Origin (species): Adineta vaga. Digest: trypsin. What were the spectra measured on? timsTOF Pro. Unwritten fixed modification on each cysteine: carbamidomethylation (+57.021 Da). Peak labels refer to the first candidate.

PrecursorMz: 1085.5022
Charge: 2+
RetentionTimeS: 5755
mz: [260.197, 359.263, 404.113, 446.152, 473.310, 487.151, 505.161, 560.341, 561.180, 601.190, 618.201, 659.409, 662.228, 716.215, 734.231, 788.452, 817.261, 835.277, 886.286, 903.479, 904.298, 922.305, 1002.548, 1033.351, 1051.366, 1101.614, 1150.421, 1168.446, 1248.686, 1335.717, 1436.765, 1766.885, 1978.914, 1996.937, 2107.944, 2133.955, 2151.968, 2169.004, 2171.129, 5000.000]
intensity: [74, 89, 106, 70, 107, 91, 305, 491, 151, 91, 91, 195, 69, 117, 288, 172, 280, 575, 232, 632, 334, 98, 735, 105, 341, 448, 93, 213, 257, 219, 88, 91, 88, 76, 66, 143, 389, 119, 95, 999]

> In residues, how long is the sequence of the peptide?
The peptide has 19 residues.

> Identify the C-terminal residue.
K = lysine.

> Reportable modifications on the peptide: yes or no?
Yes, this peptide has acetylation on the N-terminus.

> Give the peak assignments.
y2 +IK 260.197; y3 +V 359.263; y4 +N 473.310; y5 +S 560.341; y6 +V 659.409; y7 +E 788.452; y8 +D 903.479; y9 +V 1002.548; y10 +V 1101.614; y11 +F 1248.686; y12 +S 1335.717; y13 +T 1436.765; y16 +TND 1766.885; y18 +DD 1996.937; b3 +(ac)-MDD 404.113; b4 +T 505.161; b6 +ND 734.231; b7 +T 835.277; b8 +S 922.305; b10 +FV 1168.446; y18-18 1978.914; b4-18 487.151; b5-18 601.190; b6-18 716.215; b7-18 817.261; b8-18 904.298; b9-18 1051.366; DDTN internal 446.152

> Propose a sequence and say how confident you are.
(ac)-MDDTNDTSFVVDEVSNVIK (prob. 0.99)

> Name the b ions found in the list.
b3, b4, b6, b7, b8 and b10.

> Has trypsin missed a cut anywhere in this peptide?
There are none.